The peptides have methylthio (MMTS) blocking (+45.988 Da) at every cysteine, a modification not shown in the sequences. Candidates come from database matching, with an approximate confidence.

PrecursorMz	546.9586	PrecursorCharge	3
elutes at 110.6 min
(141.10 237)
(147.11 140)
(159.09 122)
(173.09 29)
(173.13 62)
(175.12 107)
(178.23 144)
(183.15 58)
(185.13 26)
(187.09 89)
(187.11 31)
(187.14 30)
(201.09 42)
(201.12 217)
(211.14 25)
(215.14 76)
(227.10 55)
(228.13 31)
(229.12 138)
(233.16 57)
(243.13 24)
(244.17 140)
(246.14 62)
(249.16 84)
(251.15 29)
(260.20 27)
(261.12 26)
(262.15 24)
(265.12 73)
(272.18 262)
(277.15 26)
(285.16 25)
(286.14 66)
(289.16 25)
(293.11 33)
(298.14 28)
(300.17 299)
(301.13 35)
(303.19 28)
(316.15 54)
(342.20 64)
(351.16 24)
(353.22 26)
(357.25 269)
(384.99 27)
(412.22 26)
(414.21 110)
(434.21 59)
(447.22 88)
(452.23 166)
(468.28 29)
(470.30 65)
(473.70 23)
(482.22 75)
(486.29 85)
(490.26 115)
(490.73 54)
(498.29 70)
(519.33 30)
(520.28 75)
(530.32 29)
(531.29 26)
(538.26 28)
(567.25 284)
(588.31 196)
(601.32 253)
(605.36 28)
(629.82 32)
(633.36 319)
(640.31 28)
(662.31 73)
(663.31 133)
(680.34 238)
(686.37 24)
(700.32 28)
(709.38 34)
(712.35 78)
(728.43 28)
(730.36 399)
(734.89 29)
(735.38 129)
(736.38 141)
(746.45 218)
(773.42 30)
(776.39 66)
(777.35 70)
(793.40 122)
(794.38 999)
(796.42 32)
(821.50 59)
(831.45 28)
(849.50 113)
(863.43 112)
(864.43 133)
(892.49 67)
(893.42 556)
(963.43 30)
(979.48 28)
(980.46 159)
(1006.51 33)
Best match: YKVEILYEDEPLK
Match probability: 99%
Formula: C77H119N15O24 | Error: -0.8 ppm | Matched intensity: 28% | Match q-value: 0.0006 | Protein's organism: Mus musculus | Measured neutral mass: 1637.854 Da
Explained peaks:
y1: 147.11
y2: 260.20
y3: 357.25
y4: 486.29
y5: 601.32
y6: 730.36
y7: 893.42
y7²⁺: 447.22
y8: 1006.51
b4: 520.28
b5: 633.36
b6: 746.45
y4-H2O: 468.28
y6-H2O: 712.35
b6-H2O: 728.43
b7-NH3: 892.49
a5: 605.36
internal-VEI: 342.20
internal-KVEI: 470.30
Apparently also in the isolation window: KFGLTPEQFGENLR, charge 3, m/z 545.95; its peaks: y1 175.12, y4 531.29, y5 588.31, y6 735.38, b7 773.42, y7 863.43

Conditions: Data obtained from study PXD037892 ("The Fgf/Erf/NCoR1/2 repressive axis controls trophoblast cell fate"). Taxon: Mus musculus. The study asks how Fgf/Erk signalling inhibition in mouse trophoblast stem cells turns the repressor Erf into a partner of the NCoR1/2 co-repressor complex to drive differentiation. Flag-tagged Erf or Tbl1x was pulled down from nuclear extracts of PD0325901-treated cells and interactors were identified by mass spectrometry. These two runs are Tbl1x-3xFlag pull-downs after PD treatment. Sample conditions: strain: TSGFP trophoblast stem cell line; material: trophoblast stem cells; genotype: Tbl1x-3xFlag overexpression; treatment: PD0325901; dose: 3 µM; extract: anti-FLAG co-immunoprecipitation of nuclear extract, on-bead digest; method: Orbitrap Fusion Lumos. Digestion of the proteins employed trypsin. Fragmentation: HCD.